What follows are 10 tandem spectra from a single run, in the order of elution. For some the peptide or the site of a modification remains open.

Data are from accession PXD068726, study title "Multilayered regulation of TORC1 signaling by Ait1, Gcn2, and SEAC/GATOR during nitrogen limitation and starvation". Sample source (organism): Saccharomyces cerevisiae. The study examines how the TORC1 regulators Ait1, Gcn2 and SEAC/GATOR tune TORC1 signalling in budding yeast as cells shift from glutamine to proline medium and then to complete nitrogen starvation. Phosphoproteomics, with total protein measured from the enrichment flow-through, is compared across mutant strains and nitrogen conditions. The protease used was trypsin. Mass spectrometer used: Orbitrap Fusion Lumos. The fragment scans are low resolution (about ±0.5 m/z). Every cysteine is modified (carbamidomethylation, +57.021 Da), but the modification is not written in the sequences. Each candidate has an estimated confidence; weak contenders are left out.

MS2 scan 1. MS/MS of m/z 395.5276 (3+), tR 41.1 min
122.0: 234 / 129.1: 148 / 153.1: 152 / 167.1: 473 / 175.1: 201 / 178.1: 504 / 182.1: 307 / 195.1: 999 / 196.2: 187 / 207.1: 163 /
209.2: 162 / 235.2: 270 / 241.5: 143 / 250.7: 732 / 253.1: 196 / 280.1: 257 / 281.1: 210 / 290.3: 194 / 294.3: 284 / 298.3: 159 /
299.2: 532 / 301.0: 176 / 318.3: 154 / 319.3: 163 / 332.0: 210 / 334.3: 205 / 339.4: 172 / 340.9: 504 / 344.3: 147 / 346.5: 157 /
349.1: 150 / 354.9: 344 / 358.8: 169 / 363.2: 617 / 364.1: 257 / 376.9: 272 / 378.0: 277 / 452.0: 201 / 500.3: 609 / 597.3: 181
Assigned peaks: a2 167.1 | y1 175.1 | y3++ 182.1 | b2 195.1 | y4++ 250.7 | b3 or b6-H3PO4++ 294.3 | y5++ 299.2 | b6-H2O++ 334.3 | y6-H3PO4++ 340.9 | y4 500.3 | y5 597.3
Candidate sequences:
1) GHVLT[Phospho]PHSTR | 0.99
Intensity explained: 44%
Protein's organism: Saccharomyces cerevisiae

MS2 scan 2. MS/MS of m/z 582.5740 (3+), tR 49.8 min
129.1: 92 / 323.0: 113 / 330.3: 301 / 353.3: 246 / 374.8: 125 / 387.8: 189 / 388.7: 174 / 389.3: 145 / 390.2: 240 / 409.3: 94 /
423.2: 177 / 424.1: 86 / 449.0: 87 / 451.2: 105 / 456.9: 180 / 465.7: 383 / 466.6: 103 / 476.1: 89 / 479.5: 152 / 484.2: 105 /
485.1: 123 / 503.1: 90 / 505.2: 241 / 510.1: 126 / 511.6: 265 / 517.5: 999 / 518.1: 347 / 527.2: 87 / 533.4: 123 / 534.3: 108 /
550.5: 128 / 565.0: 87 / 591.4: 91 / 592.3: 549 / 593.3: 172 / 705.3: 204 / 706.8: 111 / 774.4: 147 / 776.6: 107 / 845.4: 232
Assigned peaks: b7-H3PO4++ or y6++ 353.3 | y7-H3PO4++ 387.8 | y3 390.2 | y8-H3PO4++ 423.2 | y4 505.2 | y13+++ 518.1 | y5 592.3 | y5 M+1 593.3 | y6 705.3 | y7-H3PO4 774.4 | y13++ 776.6 | y8-H3PO4 845.4
Candidate sequences:
1) HGKTPS[Phospho]DAS[Phospho]ISDQSR | 0.55
2) HGKT[Phospho]PSDAS[Phospho]ISDQSR | 0.35
Protein's organism: Saccharomyces cerevisiae

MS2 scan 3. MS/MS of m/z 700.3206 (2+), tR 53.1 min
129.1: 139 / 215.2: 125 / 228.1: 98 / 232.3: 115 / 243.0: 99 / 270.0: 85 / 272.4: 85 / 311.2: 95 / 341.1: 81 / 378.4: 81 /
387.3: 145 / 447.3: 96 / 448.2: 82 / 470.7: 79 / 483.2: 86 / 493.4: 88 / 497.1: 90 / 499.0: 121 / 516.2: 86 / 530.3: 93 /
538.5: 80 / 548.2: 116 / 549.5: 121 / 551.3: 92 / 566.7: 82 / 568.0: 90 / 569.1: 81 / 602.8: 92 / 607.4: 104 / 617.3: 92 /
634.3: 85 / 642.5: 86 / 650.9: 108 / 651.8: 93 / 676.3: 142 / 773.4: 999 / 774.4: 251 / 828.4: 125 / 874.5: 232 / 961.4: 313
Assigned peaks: y2-NH3 215.2 | y2 232.3 | b3-H3PO4 270.0 | b4-H3PO4 341.1 | y7++ 387.3 | y4 447.3 | y5-H2O 530.3 | y5 548.2 | y6 676.3 | y7 773.4 | y7 M+1 774.4 | y8 874.5 | y9 961.4
Candidate sequences:
1) ISS[Phospho]ASTPQTSQGR | 0.65
2) IS[Phospho]SASTPQTSQGR | 0.30
Protein's organism: Saccharomyces cerevisiae

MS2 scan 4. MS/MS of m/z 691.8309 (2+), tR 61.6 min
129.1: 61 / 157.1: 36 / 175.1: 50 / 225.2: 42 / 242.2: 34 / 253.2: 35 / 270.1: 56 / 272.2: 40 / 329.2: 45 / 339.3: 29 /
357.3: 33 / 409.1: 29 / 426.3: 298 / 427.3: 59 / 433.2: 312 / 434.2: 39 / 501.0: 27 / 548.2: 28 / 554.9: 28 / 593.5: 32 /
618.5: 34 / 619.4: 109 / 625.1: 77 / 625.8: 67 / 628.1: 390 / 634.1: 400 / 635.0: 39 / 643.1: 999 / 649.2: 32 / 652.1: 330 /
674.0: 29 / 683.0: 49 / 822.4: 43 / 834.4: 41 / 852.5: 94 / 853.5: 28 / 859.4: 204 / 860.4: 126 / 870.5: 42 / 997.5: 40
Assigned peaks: a1 129.1 | y1-H2O 157.1 | y1 175.1 | a2 242.2 | b2-NH3 253.2 | b2 270.1 | y2-NH3 272.2 | b3-H2O 339.3 | b3 357.3 | b4-H3PO4 426.3 | b4-H3PO4 M+1 427.3 | y4 433.2 | y4 M+1 434.2 | y5 548.2 | prec-H3PO4++ 643.1 | y6 649.2 | prec-H2O++ 683.0 | b8-H3PO4 852.5 | b8-H3PO4 M+1 853.5 | y8 859.4 | y8 M+1 860.4
Candidate sequences:
1) RLSS[Phospho]PLTDSGNR | 0.95
Intensity explained: 59%
Protein's organism: Saccharomyces cerevisiae

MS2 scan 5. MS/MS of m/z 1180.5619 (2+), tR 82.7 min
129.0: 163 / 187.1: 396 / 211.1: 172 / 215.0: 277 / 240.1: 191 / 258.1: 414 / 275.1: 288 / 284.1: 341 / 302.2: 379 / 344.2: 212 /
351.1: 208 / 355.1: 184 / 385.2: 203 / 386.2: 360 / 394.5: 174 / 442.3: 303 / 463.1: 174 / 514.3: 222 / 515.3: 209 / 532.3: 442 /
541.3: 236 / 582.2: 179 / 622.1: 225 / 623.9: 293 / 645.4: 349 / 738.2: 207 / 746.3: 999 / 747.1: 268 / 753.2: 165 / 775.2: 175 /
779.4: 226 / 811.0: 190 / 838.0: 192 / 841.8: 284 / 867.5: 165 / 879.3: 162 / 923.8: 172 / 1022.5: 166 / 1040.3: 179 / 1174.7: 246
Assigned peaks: y1-H2O 129.0 | a2 187.1 | b2 215.0 | y2-NH3 258.1 | y2 275.1 | b3-H2O 284.1 | b3 302.2 | y3-H2O 385.2 | y3-NH3 386.2 | y4-H2O 514.3 | y4 532.3 | y5 645.4 | y6 746.3 | y6 M+1 747.1 | y10 1174.7
Candidate sequences:
1) DVSVDNNNVNDQSNVTLEQQK | 0.90
Intensity explained: 51%
Protein's organism: Saccharomyces cerevisiae

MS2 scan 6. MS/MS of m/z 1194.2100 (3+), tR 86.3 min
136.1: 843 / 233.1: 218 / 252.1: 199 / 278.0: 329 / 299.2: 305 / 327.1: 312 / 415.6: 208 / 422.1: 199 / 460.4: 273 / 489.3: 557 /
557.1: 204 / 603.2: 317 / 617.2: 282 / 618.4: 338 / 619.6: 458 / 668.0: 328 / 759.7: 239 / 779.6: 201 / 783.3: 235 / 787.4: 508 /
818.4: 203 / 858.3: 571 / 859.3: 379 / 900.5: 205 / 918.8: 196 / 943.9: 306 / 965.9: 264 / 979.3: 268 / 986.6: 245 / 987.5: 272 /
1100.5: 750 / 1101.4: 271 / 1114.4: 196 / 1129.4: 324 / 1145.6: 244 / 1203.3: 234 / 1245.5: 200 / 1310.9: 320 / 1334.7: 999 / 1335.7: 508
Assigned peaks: Imm-Y 136.1 | b2 278.0 | y4 489.3 | y5 617.2 | y12++ 668.0 | b7-NH3 783.3 | y7 787.4 | y8 858.3 | y8 M+1 859.3 | y17++ 918.8 | y9 986.6 | y10 1100.5 | y10 M+1 1101.4 | y12 1334.7 | y12 M+1 1335.7
Candidate sequences:
1) YNNTGSYYYYNNNNNSSVNPHNQAGLQSINR | 0.90
Intensity explained: 52%
Protein's organism: Saccharomyces cerevisiae

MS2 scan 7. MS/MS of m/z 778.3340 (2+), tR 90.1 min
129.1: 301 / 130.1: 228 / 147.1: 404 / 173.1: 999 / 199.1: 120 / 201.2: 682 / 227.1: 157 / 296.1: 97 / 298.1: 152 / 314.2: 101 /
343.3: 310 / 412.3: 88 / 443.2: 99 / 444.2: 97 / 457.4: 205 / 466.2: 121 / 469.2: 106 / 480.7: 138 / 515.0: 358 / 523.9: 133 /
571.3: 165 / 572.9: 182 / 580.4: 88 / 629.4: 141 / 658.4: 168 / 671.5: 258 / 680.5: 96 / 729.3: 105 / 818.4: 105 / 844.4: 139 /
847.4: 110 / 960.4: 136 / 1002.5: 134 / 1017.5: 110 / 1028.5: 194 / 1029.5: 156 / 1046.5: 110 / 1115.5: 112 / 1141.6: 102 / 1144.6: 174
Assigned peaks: y1-H2O 129.1 | y1 147.1 | a2 173.1 | b2 201.2 | b3-H2O 296.1 | b3 314.2 | y3 343.3 | y4-H3PO4 412.3 | y8++ 480.7 | b9-H2O++ or y9-H3PO4++ 515.0 | b9++ 523.9 | y10-H3PO4++ 572.9 | y11-H3PO4++ 629.4 | prec-H3PO4++ 729.3 | b8-H3PO4 847.4 | y8 960.4 | b9-H2O 1028.5 | b9 1046.5 | b10-H3PO4 1115.5 | y10-H3PO4 1144.6
Candidate sequences:
1) SLLDS[Phospho]PHDTS[Phospho]PVK | 0.90
2) SLLDS[Phospho]PHDT[Phospho]SPVK | 0.05
Intensity explained: 63%
Protein's organism: Saccharomyces cerevisiae

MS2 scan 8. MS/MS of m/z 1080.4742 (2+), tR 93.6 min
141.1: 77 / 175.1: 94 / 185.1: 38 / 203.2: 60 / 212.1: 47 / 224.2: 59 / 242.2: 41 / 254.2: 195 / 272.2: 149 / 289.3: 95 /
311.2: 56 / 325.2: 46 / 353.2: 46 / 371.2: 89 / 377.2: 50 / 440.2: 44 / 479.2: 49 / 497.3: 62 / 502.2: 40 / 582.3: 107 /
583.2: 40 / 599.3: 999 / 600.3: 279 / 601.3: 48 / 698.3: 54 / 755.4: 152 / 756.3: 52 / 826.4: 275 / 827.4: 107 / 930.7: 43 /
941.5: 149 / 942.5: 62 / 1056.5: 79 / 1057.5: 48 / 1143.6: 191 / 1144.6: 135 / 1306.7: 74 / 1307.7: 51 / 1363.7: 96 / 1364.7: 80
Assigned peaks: a2 or y1 175.1 | b2-H2O 185.1 | b2 203.2 | b3-H2O or y2-NH3 272.2 | y2 289.3 | b4-H2O or y3-NH3 371.2 | y4 502.2 | y5-NH3 582.3 | y5-NH3 M+1 583.2 | y5 599.3 | y5 M+1 600.3 | y6 698.3 | y7 755.4 | y8 826.4 | y8 M+1 827.4 | y19-H3PO4++ 930.7 | y9 941.5 | y9 M+1 942.5 | y10 1056.5 | y10 M+1 1057.5 | y11 1143.6 | y11 M+1 1144.6 | y12 1306.7 | y13 1363.7
Candidate sequences:
1) TTSVSGPS[Phospho]GYSDDAGVPNVNR | 0.45
2) TTSVS[Phospho]GPSGYSDDAGVPNVNR | 0.25
3) TTS[Phospho]VSGPSGYSDDAGVPNVNR | 0.25
Protein's organism: Saccharomyces cerevisiae

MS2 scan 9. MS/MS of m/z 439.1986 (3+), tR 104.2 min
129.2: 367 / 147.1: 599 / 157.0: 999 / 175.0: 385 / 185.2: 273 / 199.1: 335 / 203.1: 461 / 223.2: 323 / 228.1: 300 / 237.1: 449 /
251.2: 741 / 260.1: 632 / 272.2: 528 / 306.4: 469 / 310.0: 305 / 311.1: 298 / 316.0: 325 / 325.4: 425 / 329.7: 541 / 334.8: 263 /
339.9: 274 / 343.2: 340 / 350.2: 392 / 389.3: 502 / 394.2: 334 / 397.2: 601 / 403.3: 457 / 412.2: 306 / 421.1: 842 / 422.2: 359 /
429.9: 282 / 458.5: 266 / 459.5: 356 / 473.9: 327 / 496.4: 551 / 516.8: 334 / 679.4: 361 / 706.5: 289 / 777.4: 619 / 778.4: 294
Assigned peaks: y1 147.1 | b2-H3PO4 185.2 | y2 260.1 | y6-H3PO4++ 339.9 | y3 397.2 | y8++ 473.9 | y4 496.4
Candidate sequences:
1) S[Phospho]DSAVS[Phospho]IVHLK | 0.65
2) SDS[Phospho]AVS[Phospho]IVHLK | 0.35
Protein's organism: Saccharomyces cerevisiae

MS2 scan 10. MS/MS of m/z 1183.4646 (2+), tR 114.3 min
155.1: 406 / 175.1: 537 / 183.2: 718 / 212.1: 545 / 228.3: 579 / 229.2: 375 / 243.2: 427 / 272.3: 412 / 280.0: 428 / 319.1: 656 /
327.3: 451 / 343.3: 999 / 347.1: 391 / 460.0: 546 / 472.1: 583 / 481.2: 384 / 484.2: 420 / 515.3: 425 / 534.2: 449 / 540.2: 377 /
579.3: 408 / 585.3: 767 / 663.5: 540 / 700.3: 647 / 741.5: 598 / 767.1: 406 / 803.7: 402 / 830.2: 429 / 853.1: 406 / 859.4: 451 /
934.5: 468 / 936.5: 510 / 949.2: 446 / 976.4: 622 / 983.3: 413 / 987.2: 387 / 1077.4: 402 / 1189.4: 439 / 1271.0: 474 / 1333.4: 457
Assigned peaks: y1 175.1 | y2 272.3 | b3 319.1 | y3 343.3 | y4 472.1 | y5 585.3 | y6 700.3 | y8 976.4
Candidate sequences:
1) TGCISEEDTS[Phospho]DDEFDIEAPR | 0.40
2) TGCIS[Phospho]EEDTSDDEFDIEAPR | 0.25
3) TGCISEEDT[Phospho]SDDEFDIEAPR | 0.25
Protein's organism: Saccharomyces cerevisiae